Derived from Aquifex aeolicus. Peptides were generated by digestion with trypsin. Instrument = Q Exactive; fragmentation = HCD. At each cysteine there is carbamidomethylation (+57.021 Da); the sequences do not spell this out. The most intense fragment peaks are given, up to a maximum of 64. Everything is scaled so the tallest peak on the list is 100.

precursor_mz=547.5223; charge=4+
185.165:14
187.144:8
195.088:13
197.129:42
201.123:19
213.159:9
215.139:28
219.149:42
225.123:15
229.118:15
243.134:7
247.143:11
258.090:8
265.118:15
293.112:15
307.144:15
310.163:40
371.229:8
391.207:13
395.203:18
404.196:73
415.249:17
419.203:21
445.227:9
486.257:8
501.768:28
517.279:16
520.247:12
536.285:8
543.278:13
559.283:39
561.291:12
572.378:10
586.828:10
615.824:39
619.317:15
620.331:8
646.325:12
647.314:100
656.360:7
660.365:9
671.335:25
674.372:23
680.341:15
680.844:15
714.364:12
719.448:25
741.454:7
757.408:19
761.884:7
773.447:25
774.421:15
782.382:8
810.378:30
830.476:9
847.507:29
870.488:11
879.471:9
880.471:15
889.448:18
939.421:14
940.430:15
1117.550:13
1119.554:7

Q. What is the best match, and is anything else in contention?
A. ELGHEVYELDLDKELPCK - 99%

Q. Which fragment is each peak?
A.
  195.088 int. GH
  201.123 int. EV-28
  215.139 a2
  225.123 b2-18
  229.118 int. EV
  243.134 b2
  258.090 int. PC
  265.118 int. YE-28
  293.112 int. YE
  307.144 y2
  371.229 int. KEL
  404.196 y3
  419.203 b4-18
  445.227 y7^2+
  486.257 int. LDKE
  501.768 y8^2+
  517.279 y4
  559.283 y9^2+
  615.824 y10^2+
  646.325 y5
  647.314 b6-18
  671.335 y11-18^2+
  680.341 y11^2+
  680.844 y11^2+ iso1
  761.884 y12^2+
  774.421 y6
  810.378 b7-18
  889.448 y7
  939.421 b8-18
  940.430 b8-18 iso1
  1117.550 y9

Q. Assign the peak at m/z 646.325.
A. The m/z 646.325 peak is y5, meaning the last 5 residues (ELPCK), charge 1+.

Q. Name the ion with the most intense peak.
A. Ion b6-18 is the peak at m/z 647.314: the first 6 residues (ELGHEV), charge 1+ after loss of water.

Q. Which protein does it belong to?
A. D-alanine--D-alanine ligase (ddl, O66806), residues 30 to 47.

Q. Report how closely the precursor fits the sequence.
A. Error +1.6 ppm vs. calculated m/z 547.5214.